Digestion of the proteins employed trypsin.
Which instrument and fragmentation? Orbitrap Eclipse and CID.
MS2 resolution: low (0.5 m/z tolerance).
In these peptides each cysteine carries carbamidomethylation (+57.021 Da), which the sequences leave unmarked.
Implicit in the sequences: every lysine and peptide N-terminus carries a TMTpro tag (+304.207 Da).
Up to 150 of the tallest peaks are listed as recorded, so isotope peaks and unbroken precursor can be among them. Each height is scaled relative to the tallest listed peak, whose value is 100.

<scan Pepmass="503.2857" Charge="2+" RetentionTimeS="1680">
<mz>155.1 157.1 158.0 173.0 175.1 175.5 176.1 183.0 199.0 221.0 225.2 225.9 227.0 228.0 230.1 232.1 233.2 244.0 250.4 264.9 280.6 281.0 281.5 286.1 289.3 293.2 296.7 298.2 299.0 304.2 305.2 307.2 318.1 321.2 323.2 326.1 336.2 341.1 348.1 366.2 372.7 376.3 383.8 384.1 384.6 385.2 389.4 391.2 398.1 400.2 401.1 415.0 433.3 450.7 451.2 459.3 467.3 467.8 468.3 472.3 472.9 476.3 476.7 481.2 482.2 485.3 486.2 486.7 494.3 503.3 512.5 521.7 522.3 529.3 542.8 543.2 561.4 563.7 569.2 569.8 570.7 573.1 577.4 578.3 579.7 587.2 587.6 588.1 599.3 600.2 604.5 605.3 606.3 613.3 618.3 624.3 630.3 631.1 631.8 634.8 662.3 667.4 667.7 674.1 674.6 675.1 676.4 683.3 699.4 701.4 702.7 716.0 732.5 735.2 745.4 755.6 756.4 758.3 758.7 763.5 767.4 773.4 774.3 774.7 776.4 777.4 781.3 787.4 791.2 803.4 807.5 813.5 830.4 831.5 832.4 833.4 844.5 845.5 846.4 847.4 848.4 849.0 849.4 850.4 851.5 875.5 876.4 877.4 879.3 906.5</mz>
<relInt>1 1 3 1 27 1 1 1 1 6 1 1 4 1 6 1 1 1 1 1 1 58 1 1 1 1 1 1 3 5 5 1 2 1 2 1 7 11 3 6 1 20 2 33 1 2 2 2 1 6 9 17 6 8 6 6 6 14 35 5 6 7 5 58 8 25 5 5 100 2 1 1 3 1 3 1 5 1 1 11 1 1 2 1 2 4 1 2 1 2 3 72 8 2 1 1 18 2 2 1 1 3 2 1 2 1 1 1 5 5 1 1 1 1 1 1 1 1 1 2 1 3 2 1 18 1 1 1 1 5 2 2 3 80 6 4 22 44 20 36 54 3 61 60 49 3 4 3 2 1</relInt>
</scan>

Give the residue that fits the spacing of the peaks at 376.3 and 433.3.
Gap of 57.0 observed, consistent with residue mass 57.0 for glycine (G).

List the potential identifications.
AGATPER (0.90)

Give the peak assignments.
- 175.1: y1 +R
- 304.2: y2 +E
- 401.1: y3 +P
- 630.3: y6 +GAT
- 376.3: b1 +A
- 433.3: b2 +G
- 605.3: b4 +AT
- 831.5: b6 +PE
- 384.1: y3-NH3
- 613.3: y6-NH3
- 813.5: b6-H2O
- 476.3: a3
- 803.4: a6
- 494.3: precursor-H2O++
- 606.3: b4 isotope
- 631.1: y6 isotope
- 832.4: b6 isotope